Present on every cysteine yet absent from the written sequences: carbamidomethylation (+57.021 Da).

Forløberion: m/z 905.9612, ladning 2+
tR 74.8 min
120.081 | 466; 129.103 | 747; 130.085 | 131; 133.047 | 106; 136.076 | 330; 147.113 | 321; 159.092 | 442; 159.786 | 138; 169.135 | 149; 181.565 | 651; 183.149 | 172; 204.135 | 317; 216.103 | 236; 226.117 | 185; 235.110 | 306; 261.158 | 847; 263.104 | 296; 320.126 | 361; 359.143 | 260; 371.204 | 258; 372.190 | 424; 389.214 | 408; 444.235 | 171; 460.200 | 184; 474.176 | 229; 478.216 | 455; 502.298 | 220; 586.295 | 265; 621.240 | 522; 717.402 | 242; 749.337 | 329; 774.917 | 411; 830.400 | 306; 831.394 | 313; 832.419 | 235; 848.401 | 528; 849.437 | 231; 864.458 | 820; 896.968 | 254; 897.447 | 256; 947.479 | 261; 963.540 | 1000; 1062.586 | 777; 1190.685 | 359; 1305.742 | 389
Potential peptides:
* FDGWDKVVFNTLQGGK, 99%
Molecular formula: C84H123N21O24
Mass error: +1.6 ppm
Bonds covered: 14 of 15
Protein match: Galectin-4 (LGALS4, P56470)
Protein positions: 68-83
Fragment assignments: {"963.540": "y9", "261.158": "y3", "864.458": "y8", "1062.586": "y10", "129.103": "y1-H2O", "848.401": "b7", "621.240": "b5", "120.081": "imm(F)", "159.092": "imm(W)", "372.190": "y4-NH3", "774.917": "y14++", "389.214": "y4", "1305.742": "y12", "320.126": "b3", "1190.685": "y11", "749.337": "b6", "147.113": "y1", "204.135": "y2", "235.110": "a2", "830.400": "b7-H2O", "263.104": "b2", "947.479": "b8", "371.204": "y4-H2O", "897.447": "parent-NH3++", "896.968": "parent-H2O++", "717.402": "y7", "832.419": "y15++", "502.298": "y5", "130.085": "y1-NH3"}

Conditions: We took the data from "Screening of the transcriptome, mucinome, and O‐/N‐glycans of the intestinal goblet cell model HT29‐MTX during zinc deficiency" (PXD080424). Source species: Homo sapiens. The protease used was trypsin. These are HCD spectra acquired on Orbitrap Eclipse.